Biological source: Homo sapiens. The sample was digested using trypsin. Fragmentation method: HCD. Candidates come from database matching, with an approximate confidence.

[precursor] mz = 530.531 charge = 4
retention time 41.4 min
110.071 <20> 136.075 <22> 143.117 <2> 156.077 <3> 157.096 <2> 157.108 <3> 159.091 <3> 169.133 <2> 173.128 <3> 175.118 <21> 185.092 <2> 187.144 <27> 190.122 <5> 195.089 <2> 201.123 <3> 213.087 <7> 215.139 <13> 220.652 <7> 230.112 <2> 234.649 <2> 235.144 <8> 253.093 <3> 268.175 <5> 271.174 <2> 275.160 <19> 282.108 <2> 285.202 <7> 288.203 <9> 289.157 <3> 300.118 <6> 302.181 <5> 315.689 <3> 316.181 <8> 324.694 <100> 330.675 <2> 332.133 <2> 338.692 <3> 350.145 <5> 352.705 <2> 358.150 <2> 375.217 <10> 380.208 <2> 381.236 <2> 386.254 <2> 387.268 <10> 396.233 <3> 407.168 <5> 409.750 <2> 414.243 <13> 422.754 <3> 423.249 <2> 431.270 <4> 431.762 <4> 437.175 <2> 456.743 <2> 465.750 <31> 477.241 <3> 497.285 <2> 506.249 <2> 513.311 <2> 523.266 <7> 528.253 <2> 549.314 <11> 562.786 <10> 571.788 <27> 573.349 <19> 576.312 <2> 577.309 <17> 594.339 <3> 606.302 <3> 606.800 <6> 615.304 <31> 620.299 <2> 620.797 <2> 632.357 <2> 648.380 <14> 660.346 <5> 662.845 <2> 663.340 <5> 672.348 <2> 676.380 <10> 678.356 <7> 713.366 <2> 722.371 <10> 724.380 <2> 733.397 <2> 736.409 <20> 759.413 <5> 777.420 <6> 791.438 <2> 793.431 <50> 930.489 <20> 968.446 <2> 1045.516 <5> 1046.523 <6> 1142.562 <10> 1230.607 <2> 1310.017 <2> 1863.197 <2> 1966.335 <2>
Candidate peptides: {"RKEYVTLSPDHGYWVLR": "very strong, 99%"}
Modifications: none; Formula: C98H147N27O26; Explained intensity: 68%; Bond coverage: 15 of 16; Protein's organism: Homo sapiens; Stretches of unproven order: R1-K2
Assignments:
ion	m/z
imm(H)	110.071
imm(Y)	136.075
int. SP-CO	157.096
y1-H2O	157.108
imm(W)	159.091
int. VT-CO	173.128
y1	175.118
int. SP	185.092
int. TL-CO	187.144
int. HG	195.089
int. VT	201.123
int. PD	213.087
int. TL	215.139
int. DH	253.093
b2-NH3	268.175
y2-NH3	271.174
int. SPD-H2O	282.108
b2	285.202
y2	288.203
b4 2+	289.157
int. SPD	300.118
b5 2+	338.692
int. PDH	350.145
int. HGY	358.150
b6-H2O 2+	380.208
a3	386.254
y3	387.268
b3-H2O	396.233
int. GYW	407.168
b3	414.243
int. SPDH	437.175
y7 2+	465.750
y8 2+	523.266
a4	549.314
y9-H2O 2+	562.786
y9 2+	571.788
y4	573.349
b4	577.309
y10-H2O 2+	606.302
y10-NH3 2+	606.800
y10 2+	615.304
a5	648.380
y11-H2O 2+	662.845
y11-NH3 2+	663.340
b5	676.380
y12-H2O 2+	713.366
y12 2+	722.371
y5	736.409
b6-H2O	759.413
b6	777.420
y6	793.431
y7	930.489
y8	1045.516
y8 iso1	1046.523
y9	1142.562